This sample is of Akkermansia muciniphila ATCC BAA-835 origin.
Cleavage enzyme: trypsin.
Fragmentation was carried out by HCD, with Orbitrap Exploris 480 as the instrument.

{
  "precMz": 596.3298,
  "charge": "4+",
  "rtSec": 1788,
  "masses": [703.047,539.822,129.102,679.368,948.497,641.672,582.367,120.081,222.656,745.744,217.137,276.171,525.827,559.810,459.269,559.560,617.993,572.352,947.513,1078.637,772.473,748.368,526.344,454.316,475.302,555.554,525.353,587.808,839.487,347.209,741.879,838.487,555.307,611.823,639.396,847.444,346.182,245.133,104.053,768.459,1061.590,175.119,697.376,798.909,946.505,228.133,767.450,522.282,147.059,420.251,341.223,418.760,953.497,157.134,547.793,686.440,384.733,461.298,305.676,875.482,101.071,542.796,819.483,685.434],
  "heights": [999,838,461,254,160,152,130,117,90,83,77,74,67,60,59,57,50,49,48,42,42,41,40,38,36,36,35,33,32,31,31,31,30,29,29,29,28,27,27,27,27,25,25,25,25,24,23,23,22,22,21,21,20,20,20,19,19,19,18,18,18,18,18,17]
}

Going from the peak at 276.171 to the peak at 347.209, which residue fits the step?
For a gap of 71.038, the match is alanine (A), with residue mass 71.037.

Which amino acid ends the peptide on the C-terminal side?
R, that is, arginine.

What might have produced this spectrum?
FKALAVRNPYQAMAVYDRLR
ID confidence: 99%

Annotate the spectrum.
mz,ion
703.047,y(18)+++
679.368,y(17)+++
641.672,y(16)+++
120.081,imm F
222.656,y(3)++
745.744,y(19)+++
276.171,b(2)+
559.810,y(19)++++ M+1
559.560,y(19)++++
617.993,y(15)+++
347.209,b(3)+
741.879,y(12)++
611.823,y(10)++
104.053,imm M
175.119,y(1)+
798.909,y(13)++
953.497,y(16)-NH3++
547.793,y(9)++
875.482,y(7)-NH3+
101.071,imm Q